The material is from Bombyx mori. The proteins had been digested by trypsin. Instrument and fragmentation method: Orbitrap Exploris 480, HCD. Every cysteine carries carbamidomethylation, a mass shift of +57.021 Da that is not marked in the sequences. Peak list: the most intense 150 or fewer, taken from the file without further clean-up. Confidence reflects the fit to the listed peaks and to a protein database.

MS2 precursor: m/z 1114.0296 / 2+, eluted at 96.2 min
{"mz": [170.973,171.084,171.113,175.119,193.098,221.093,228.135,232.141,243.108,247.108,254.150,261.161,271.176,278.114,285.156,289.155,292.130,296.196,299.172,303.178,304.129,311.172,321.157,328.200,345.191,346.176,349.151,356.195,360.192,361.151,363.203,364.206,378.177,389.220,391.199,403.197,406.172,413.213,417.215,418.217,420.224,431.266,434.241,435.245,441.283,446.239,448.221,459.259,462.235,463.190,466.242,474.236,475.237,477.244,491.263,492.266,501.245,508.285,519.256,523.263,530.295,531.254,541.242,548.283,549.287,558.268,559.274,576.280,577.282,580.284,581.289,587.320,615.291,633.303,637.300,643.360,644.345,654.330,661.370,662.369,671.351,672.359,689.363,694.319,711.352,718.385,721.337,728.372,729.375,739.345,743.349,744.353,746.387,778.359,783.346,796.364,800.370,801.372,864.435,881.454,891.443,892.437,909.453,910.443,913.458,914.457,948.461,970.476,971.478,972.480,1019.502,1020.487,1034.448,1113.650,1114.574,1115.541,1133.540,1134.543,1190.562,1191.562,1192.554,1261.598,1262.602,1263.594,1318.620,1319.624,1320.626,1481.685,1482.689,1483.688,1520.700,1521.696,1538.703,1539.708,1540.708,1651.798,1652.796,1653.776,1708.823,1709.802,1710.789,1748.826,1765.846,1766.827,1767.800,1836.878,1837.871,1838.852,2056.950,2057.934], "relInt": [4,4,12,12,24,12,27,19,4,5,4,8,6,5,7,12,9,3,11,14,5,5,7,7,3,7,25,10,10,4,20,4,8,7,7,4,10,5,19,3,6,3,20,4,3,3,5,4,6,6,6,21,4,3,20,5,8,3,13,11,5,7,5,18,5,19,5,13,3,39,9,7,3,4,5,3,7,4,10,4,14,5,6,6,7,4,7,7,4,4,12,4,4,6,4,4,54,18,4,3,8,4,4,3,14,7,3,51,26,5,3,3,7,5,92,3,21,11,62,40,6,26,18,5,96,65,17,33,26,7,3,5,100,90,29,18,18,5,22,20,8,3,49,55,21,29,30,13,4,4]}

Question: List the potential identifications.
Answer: GIGYAGGLGYGAGYGLGYGGYAGR
Conf.: secure

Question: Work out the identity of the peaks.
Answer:
y1: 175.119
y2: 232.141
y3: 303.178
y4: 466.242
y5: 523.263
y6: 580.284
y7: 743.349
y8: 800.370
y9: 913.458
y10: 970.476
y11: 1133.540
y12: 1190.562
y13: 1261.598
y14: 1318.620
y15: 1481.685
y16: 1538.703
y17: 1651.798
y18: 1708.823
y19: 1765.846
y20: 1836.878
y22: 2056.950
b2: 171.113
b3: 228.135
b4: 391.199
b5: 462.235
b6: 519.256
b7: 576.280
b8: 689.363
b9: 746.387
b10: 909.453
y8-NH3: 783.346
b6-H2O: 501.245
b7-H2O: 558.268
b8-H2O: 671.351
b9-H2O: 728.372
b10-H2O: 891.443
b11-H2O: 948.461
b12-H2O: 1019.502
a4: 363.203
a5: 434.241
a6: 491.263
a7: 548.283
a8: 661.370
a9: 718.385
a10: 881.454
int. GY-CO: 193.098
int. GY: 221.093
int. GYG: 278.114
int. GGLG: 285.156
int. GYA: 292.130
int. AGGL: 299.172
int. GYAG: 349.151
a4 isotope: 364.206
a5 isotope: 435.245
a6 isotope: 492.266
a7 isotope: 549.287
b7-H2O isotope: 559.274
b7 isotope: 577.282
y6 isotope: 581.289
a8 isotope: 662.369
b8-H2O isotope: 672.359
b9-H2O isotope: 729.375
y7 isotope: 744.353
y8 isotope: 801.372
y9 isotope: 914.457
y10 isotope: 971.478
y10 2nd isotope: 972.480
y11 isotope: 1134.543
y12 isotope: 1191.562
y13 isotope: 1262.602
y13 2nd isotope: 1263.594
y14 isotope: 1319.624
y14 2nd isotope: 1320.626
y15 isotope: 1482.689
y15 2nd isotope: 1483.688
y16 isotope: 1539.708
y16 2nd isotope: 1540.708
y17 isotope: 1652.796
y20 isotope: 1837.871

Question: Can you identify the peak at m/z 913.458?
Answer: That peak, m/z 913.458, is y9: the last 9 residues (LGYGGYAGR), charge 1+.